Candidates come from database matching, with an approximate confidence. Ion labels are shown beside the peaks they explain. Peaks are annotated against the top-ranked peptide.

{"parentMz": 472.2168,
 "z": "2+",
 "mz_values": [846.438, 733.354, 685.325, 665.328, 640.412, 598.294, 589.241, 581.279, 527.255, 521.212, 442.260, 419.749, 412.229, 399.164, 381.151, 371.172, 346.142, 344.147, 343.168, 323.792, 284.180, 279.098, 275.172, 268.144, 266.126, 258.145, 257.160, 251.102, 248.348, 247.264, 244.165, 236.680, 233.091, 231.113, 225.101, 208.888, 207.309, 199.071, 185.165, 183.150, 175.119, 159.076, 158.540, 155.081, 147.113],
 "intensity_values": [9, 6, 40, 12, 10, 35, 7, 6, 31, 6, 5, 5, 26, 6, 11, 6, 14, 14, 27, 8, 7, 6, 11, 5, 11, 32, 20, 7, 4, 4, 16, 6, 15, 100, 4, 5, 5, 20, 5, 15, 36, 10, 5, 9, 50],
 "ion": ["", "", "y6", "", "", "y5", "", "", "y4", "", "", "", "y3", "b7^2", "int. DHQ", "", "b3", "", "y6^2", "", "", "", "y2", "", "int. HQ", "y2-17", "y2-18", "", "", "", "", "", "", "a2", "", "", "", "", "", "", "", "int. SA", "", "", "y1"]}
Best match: [-17.0265]-QFSADHQK [0.99]
Chemical formula: C41H58N12O14
Protein: tRNA (guanine(26)-N(2))-dimethyltransferase (trm-1, Q23270)
Neutral mass: 942.419 Da
Order not fixed by the main ion series: Q1-F2

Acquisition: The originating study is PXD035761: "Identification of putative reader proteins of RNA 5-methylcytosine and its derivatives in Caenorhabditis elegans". Sample species: Caenorhabditis elegans. Conditions of this sample: material: whole worm lysate, RNA bait pulldown; time: gravid adult; medium: NGM plates with E. coli HB101. Protein digestion was performed with trypsin. For these measurements the instrument was Q Exactive. Where isotope peaks gave a fragment's charge, it was converted to its singly charged m/z.